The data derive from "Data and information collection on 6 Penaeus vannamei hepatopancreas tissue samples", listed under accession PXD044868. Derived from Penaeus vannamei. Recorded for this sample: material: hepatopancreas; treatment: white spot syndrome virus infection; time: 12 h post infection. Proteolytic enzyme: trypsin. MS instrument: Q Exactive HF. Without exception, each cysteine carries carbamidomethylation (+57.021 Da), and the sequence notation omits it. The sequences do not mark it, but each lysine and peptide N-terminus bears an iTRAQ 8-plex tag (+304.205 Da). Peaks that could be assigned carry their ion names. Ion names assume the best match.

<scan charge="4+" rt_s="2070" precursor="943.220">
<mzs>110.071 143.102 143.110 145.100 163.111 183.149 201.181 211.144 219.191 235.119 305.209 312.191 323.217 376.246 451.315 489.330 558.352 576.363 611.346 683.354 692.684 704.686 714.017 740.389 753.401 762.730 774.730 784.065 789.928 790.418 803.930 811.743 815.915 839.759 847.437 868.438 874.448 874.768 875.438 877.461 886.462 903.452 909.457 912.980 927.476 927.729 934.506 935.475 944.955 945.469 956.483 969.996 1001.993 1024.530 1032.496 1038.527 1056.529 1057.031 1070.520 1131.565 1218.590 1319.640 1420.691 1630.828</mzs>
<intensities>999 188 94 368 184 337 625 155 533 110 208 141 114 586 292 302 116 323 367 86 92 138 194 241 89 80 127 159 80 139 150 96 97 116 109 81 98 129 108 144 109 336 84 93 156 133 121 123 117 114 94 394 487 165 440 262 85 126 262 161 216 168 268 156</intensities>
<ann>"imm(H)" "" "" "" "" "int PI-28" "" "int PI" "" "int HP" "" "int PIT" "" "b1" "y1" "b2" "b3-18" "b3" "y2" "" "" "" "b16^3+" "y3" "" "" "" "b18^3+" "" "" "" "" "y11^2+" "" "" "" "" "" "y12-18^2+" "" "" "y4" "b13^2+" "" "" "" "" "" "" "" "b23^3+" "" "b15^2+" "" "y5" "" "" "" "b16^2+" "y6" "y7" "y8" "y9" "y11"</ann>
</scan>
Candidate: ALSPM[Oxidation]PVCRPECVANHPITTSVEYECK
Certainty: almost certain, 99%
Mods: oxidation on M5
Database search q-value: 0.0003
Protein match: Hemolymph clottable protein (C7M84_016268, A0A423SNE1)
Residues: 1596-1622
Organism: Penaeus vannamei
Observed mass: 3768.851 Da
Order taken from the database: P4-V13, A14-N15, P17-I18